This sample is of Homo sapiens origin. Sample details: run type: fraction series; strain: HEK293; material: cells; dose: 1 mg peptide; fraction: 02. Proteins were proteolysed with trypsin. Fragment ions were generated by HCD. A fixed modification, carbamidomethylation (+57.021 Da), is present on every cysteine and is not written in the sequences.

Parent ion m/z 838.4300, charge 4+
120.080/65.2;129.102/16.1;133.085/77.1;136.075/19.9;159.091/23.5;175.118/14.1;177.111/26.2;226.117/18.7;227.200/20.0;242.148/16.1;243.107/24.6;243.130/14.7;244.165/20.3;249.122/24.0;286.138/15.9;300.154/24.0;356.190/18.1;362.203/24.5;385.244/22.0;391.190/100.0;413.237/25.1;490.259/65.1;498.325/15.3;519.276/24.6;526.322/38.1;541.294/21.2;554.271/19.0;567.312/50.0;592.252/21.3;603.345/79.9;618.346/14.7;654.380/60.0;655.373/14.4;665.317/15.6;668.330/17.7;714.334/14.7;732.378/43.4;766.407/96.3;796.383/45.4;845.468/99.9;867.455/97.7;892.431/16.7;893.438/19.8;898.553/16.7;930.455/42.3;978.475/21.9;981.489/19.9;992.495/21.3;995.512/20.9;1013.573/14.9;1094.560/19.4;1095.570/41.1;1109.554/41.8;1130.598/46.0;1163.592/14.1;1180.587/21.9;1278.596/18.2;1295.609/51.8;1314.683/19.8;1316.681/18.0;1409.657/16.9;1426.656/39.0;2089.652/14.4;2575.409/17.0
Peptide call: LEGLIQPDDLINQLTFIMDANQTYLVSER selected as M+1
Conf.: fairly confident
Alternative assignments: none close
Modified residues: none
Share of listed intensity explained: 57%
Backbone bonds with an ion: 18 of 28
Protein: FAS-associated factor 2 (FAF2, Q96CS3)
Location: 249-277
Species: Homo sapiens
Stretches of unproven order: L1-E2, P7-D9, I11-I17, S27-E28
Assignments: 175.118 y1 | 391.190 y3 | 490.259 y4 | 603.345 y5 | 766.407 y6 | 867.455 y7 | 995.512 y8 | 1109.554 y9 | 1180.587 y10 | 1295.609 y11 | 1426.656 y12 | 243.130 b2 | 300.154 b3 | 413.237 b4 | 526.322 b5 | 654.380 b6 | 981.489 b9 | 1094.560 b10 | 978.475 y8-NH3 | 1278.596 y11-NH3 | 385.244 a4 | 498.325 a5 | 226.117 int. QP | 242.148 int. IQ | 243.107 int. NQ | 249.122 int. TF | 356.190 int. INQ | 362.203 int. LTF | 120.080 imm F | 136.075 imm Y | 1095.570 b10 13C